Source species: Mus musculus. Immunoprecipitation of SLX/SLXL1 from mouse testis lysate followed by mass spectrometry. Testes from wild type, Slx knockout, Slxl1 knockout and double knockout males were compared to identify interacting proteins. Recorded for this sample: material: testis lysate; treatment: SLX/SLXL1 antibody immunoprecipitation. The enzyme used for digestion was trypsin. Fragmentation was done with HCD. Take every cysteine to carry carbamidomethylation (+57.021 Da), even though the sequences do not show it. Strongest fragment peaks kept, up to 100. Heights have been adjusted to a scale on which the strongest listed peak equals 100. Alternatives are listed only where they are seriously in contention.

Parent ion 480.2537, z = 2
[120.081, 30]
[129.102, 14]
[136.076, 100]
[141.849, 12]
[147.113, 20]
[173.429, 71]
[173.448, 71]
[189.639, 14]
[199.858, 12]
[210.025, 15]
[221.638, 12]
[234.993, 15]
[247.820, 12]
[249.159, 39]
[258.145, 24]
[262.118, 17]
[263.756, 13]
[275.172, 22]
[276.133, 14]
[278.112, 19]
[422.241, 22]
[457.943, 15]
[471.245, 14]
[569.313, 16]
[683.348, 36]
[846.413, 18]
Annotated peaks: 147.113 -> y1; 275.172 -> y2; 422.241 -> y3; 569.313 -> y4; 683.348 -> y5; 846.413 -> y6; 129.102 -> y1-18; 258.145 -> y2-17; 249.159 -> a2; 471.245 -> prec-18^2+; 262.118 -> internal NF; 276.133 -> internal FQ; 278.112 -> internal YN; 120.081 -> immonium F; 136.076 -> immonium Y
Interpretation: LYNFFQK (0.99)
Error: +1.7 ppm; Matched intensity: 61%